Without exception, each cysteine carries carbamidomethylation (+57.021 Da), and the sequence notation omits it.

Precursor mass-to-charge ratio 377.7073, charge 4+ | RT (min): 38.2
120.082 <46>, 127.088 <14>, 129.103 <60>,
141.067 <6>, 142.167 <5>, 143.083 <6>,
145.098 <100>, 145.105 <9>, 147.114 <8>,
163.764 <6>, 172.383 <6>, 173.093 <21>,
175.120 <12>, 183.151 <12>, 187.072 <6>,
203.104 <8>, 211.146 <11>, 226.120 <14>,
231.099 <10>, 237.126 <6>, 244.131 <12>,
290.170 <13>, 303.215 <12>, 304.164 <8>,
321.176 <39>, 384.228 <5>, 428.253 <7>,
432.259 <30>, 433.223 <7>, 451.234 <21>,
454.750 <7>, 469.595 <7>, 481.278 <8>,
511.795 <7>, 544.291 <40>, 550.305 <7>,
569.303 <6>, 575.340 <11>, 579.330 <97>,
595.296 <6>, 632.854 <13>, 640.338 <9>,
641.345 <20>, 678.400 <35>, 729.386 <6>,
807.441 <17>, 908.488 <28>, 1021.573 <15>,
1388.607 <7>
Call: TAADKLTEVFERK
Chance of being right: 99%
Modified residues: none
Chemical formula: C66H110N18O22
Monoisotopic mass: 1506.8042 Da
Share of listed intensity explained: 68%
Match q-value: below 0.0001
Source protein: Protein PRRC2C-like (LOC113493000, A0A7E5VE28)
Location: 721-733
Observed mass: 1506.800 Da
Ion assignments: y1 147.114, y2 303.215, y3 432.259, y4 579.330, y4²⁺ 290.170, y5 678.400, y6 807.441, y7 908.488, y7²⁺ 454.750, y8 1021.573, y9²⁺ 575.340, y10²⁺ 632.854, y12³⁺ 469.595, b2 173.093, b3 244.131, y1-H2O 129.103, b3-H2O 226.120, a2 145.098, internal-AA 143.083, internal-AD 187.072, internal-TE-CO 203.104, internal-TE 231.099, internal-ADKL 428.253, internal-FER 433.223, F immonium 120.082

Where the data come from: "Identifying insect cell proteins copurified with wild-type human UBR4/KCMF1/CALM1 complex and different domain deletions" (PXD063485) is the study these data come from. Sample: Trichoplusia ni. Experimental condition: strain: High Five cells; material: purified recombinant human UBR4/KCMF1/CALM1 complex with copurified insect proteins; extract: HisTrap affinity and size-exclusion purification. Digest: trypsin. Spectra were acquired by HCD fragmentation; the instrument was Orbitrap Exploris 480.